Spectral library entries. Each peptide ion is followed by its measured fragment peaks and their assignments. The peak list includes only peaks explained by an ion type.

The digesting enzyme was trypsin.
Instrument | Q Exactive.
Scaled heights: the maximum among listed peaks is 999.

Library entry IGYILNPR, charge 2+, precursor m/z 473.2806
136.076	905	imm(Y)
143.118	89	a2
158.092	24	y1-17
171.113	122	b2
175.119	486	y1
255.145	141	y2-17
272.171	135	y2
334.176	118	b3
386.214	77	y3
499.298	565	y4
612.382	394	y5
775.445	246	y6
832.466	999	y7
Conf.: high

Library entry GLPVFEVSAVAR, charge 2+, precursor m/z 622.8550
143.118	143	a2
169.133	574	int(PV-28)
171.113	42	b2
175.119	257	y1
183.149	88	int(LP-28)
197.128	326	int(PV)
211.144	72	int(LP)
258.145	38	int(VSA)
268.164	36	b3
473.240	18	int(PVFE)
503.293	163	y5
602.361	213	y6
731.405	278	y7
878.472	999	y8
977.541	192	y9
1074.594	126	y10
Conf.: high